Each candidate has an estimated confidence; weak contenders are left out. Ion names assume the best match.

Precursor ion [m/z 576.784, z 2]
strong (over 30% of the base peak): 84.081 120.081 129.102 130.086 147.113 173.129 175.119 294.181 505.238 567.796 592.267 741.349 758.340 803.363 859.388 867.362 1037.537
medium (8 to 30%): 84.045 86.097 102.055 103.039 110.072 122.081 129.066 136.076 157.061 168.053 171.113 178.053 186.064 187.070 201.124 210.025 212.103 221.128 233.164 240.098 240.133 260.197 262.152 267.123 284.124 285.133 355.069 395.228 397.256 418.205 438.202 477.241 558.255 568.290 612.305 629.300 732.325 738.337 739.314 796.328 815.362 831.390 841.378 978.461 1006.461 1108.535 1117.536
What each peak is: 147.113: y1 +K | 294.181: y2 +F | 395.228: y3 +T | 1037.537: y9 | 629.300: b6 | 758.340: b7 +E | 859.388: b8 +T | 1006.461: b9 +F | 129.102: y1-H2O | 130.086: y1-NH3 | 841.378: b8-H2O | 831.390: a8 | 978.461: a9 | 84.045: imm E-H2O | 84.081: imm K-NH3 | 102.055: imm E | 120.081: imm F
Peptide matches: {"DRNTAAETFK": 0.99}
Calculated mass: 1151.5571 Da
Intensity explained: 40%
Specificity: one end was not made by the enzyme

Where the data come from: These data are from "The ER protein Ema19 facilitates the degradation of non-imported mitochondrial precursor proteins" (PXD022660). The study's record names Chlamydomonas reinhardtii and Saccharomyces cerevisiae. Conditions of this sample: material: cell lysate; medium: full medium with 2% glucose; extract: GFP-Trap co-immunoprecipitation, on-bead tryptic digest. Peptides were generated by digestion with trypsin. Mass spectrometer used: Q Exactive HF. Charge deconvolution was applied to those fragments whose charge was readable.